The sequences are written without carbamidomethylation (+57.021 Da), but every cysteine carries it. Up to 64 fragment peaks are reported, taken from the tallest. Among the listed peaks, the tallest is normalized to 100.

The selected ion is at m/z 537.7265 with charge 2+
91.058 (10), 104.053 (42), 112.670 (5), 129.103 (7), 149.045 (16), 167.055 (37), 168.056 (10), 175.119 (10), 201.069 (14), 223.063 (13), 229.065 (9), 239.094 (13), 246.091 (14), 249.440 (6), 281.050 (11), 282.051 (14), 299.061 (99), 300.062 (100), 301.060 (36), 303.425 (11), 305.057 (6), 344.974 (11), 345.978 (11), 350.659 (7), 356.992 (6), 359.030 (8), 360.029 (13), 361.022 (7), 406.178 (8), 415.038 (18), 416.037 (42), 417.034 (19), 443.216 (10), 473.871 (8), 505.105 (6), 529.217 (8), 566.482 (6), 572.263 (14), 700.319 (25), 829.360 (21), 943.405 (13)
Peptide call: MNEGAEHMR
Conf.: 99%
Modifications: none
Chemical formula: C41H67N15O15S2
Monoisotopic mass: 1073.4382 Da
Intensity explained: 24%
Backbone bonds with an ion: 6 of 8
Source protein: N-acetylglucosamine-6-phosphate deacetylase (BATR1942_15410, A0ABM5M1L3)
Residues: 321-329
Order not shown by the fragments: G4-A5, H7-M8
Fragment annotation: 104.053 Imm-M; 175.119 y1; 229.065 b2-17; 246.091 b2; 350.659 y6(2+); 406.178 y7-18(2+); 443.216 y3; 529.217 precursor-17(2+); 572.263 y4; 700.319 y6; 829.360 y7; 943.405 y8

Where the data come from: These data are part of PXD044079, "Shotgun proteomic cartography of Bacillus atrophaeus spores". Source organism: Bacillus atrophaeus ATCC 9372. The sample: strain: ATCC 9372; material: spores; extract: SDS-PAGE single band, trypsin digest. Proteins were subjected to digestion with trypsin. The experiment used Q Exactive HF as its mass spectrometer.